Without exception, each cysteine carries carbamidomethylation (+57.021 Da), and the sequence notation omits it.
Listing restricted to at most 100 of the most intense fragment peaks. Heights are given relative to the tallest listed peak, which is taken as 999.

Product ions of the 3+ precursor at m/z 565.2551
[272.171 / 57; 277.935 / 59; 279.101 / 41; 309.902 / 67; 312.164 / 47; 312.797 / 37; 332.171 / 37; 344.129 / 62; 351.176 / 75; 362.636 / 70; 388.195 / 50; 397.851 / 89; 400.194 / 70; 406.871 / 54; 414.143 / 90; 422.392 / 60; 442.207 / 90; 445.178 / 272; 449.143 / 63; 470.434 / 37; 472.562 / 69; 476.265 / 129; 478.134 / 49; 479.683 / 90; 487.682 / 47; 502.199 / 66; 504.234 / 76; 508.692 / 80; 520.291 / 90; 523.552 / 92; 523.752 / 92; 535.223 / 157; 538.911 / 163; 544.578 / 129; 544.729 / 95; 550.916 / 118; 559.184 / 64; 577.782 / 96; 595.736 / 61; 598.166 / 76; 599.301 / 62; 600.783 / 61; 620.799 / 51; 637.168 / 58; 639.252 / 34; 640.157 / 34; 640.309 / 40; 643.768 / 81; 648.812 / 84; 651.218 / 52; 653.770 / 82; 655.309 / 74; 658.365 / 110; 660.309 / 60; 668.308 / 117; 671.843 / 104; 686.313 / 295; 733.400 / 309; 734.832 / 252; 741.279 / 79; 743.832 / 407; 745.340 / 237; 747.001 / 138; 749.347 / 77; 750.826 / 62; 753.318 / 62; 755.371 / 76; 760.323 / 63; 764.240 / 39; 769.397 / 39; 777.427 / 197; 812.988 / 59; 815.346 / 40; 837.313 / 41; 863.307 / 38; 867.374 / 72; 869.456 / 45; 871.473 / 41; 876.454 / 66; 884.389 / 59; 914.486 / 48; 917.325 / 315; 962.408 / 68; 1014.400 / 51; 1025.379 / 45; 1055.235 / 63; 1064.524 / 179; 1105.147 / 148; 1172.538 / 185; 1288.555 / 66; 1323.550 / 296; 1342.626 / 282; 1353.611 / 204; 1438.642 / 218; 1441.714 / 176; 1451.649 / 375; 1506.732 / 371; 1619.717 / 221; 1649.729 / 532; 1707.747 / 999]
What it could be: unassigned

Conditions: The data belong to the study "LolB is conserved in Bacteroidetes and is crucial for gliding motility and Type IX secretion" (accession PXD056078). The sample derives from Flavobacterium johnsoniae. Cleavage enzyme: trypsin. What were the spectra measured on? timsTOF Pro.